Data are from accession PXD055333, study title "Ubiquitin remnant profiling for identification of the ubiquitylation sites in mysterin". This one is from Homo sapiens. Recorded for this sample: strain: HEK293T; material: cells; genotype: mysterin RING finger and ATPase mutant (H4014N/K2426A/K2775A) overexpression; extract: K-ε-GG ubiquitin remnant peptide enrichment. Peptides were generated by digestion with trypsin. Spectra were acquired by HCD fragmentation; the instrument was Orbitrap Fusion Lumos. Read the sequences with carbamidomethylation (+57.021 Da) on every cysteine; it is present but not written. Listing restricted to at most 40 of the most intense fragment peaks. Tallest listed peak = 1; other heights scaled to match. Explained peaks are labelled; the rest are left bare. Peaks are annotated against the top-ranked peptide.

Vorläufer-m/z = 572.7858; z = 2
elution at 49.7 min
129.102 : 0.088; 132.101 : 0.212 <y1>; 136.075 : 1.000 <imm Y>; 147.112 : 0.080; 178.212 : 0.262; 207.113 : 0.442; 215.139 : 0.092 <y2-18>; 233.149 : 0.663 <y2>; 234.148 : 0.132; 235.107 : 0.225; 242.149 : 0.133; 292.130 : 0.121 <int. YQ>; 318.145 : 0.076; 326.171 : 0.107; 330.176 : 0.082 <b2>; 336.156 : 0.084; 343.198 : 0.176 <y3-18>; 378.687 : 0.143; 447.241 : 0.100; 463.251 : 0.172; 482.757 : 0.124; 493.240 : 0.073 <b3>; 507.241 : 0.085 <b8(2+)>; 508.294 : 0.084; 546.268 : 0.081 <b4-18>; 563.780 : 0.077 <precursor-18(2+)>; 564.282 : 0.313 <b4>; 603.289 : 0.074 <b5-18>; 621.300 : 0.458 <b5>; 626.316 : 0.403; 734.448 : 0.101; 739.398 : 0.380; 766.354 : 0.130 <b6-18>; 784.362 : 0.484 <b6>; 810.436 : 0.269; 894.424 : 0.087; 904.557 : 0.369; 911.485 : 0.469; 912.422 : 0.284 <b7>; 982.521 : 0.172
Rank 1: K[GG]SYAGYQTL
Match confidence: near certain
Calculated monoisotopic mass: 1143.5560 Da | Intensity explained: 49% | Cleavages seen: 7 of 8 | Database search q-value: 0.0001 | Protein match: Isoform LAMP-2B of Lysosome-associated membrane glycoprotein 2 (LAMP2, P13473-2) | Observed mass: 1143.557 Da
Looks chimeric with: YATALYSAASK [z=2] - y1 147.112, b2 235.107, b3 336.156, y5 463.251, y6 626.316, y7 739.398, y8 810.436, y9 911.485, y10 982.521